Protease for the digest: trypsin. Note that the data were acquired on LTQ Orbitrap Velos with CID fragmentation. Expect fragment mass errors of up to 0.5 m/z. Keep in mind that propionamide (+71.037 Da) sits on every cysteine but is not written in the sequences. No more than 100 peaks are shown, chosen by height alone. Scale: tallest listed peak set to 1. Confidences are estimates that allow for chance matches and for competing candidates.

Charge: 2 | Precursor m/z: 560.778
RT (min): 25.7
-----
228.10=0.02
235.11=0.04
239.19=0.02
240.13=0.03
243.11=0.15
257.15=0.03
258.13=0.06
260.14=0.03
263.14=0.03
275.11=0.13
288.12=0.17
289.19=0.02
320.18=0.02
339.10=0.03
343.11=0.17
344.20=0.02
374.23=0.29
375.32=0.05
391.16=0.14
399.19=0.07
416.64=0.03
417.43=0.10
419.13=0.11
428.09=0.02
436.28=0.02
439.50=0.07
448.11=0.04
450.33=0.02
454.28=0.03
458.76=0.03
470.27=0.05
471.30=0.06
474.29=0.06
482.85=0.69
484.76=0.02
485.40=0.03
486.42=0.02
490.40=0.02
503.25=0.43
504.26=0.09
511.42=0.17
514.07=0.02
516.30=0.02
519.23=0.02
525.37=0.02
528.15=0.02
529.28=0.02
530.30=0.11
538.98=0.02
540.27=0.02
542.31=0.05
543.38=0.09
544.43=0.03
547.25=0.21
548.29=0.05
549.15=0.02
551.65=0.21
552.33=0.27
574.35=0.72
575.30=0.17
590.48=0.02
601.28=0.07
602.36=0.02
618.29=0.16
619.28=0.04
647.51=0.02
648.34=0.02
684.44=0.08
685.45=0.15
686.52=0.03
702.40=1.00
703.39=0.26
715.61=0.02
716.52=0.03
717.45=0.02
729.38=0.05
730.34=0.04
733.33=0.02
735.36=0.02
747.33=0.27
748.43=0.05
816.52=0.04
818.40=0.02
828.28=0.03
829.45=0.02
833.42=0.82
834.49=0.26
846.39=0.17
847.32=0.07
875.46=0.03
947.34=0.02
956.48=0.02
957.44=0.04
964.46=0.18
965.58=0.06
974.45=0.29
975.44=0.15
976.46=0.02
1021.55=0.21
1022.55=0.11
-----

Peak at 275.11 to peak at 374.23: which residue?
The observed gap, 99.12, agrees with the residue mass of valine (V), 99.07.

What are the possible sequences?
{"VGMMQAEVQK": 0.99}

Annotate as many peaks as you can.
257.15 (y2-18) | 258.13 (y2-17) | 260.14 (a3) | 275.11 (y2) | 288.12 (b3) | 374.23 (y3) | 375.32 (y3 M+1) | 391.16 (a4) | 417.43 (y7^2+) | 419.13 (b4) | 482.85 (y8^2+) | 503.25 (y4) | 504.26 (y4 M+1) | 511.42 (y9^2+) | 519.23 (a5) | 529.28 (b5-18) | 530.30 (b5-17) | 547.25 (b5) | 548.29 (b5 M+1) | 551.65 (precursor-18^2+) | 574.35 (y5) | 575.30 (y5 M+1) | 601.28 (b6-17) | 602.36 (b6-17 M+1) | 618.29 (b6) | 619.28 (b6 M+1) | 702.40 (y6) | 703.39 (y6 M+1) | 729.38 (b7-18) | 747.33 (b7) | 748.43 (b7 M+1) | 818.40 (a8) | 833.42 (y7) | 834.49 (y7 M+1) | 846.39 (b8) | 847.32 (b8 M+1) | 956.48 (b9-18) | 957.44 (b9-17) | 964.46 (y8) | 965.58 (y8 M+1) | 974.45 (b9) | 975.44 (b9 M+1) | 1021.55 (y9) | 1022.55 (y9 M+1)

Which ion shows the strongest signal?
At m/z 702.40: y6, corresponding to the last 6 residues (QAEVQK), charge 1+.

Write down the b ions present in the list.
b3, b4, b5, b6, b7, b8 and b9.

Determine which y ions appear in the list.
y2, y3, y4, y5, y6, y7, y8 and y9.

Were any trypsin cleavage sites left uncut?
There are none.